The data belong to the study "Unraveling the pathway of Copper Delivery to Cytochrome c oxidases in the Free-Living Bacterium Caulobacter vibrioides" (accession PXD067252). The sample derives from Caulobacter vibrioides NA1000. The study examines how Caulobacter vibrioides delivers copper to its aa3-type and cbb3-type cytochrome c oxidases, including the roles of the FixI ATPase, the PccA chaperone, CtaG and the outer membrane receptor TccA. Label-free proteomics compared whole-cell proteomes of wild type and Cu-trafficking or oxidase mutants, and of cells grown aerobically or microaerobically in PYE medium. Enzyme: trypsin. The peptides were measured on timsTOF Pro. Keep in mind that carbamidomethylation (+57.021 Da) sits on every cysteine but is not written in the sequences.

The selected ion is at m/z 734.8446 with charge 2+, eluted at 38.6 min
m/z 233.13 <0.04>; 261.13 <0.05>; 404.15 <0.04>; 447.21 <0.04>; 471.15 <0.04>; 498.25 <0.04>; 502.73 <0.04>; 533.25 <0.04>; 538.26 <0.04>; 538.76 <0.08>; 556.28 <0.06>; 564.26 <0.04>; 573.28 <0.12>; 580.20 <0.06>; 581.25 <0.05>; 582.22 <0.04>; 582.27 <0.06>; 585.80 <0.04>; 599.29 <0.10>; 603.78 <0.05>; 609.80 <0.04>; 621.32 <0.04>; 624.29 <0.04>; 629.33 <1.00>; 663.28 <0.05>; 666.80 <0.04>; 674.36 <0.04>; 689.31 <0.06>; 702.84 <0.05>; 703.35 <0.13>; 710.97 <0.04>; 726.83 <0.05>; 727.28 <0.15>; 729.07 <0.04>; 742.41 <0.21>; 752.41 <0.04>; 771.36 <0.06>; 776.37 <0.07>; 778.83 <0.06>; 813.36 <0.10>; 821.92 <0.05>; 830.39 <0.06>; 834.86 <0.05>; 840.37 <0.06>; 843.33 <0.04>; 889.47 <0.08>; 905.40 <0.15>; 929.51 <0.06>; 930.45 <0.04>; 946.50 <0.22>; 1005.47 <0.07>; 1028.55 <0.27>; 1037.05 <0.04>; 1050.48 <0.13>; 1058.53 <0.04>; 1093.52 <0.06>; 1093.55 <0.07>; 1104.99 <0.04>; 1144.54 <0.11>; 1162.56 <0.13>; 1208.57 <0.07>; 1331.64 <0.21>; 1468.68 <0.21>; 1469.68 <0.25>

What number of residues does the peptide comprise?
12 residues.

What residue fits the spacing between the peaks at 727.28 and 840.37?
Subtraction gives 113.09, which matches the residue mass of leucine or isoleucine (L/I) (113.08).

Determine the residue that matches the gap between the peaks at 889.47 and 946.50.
The gap is 57.03, which matches glycine (G), residue mass 57.02.

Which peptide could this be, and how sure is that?
M[Oxidation]LDM[Oxidation]GFIPDIER
Match confidence: 99%

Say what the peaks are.
ion	m/z
a2	233.13
b2	261.13
y9-H2O^2+	538.26
y9-NH3^2+	538.76
y5	629.33
b6-CH4SO	663.28
b6	727.28
y6	742.41
b7-CH4SO	776.37
b7	840.37
y7	889.47
y8	946.50
y9	1093.55
y10	1208.57
precursor	1468.68
precursor M+1	1469.68

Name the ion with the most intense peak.
That peak, m/z 629.33, is y5: the last 5 residues (PDIER), charge 1+.

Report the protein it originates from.
DEAD-box ATP-dependent RNA helicase RhpA (rhlB, A0A0H3C8I9), residues 159 to 170.

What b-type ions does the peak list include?
b2, b6 and b7.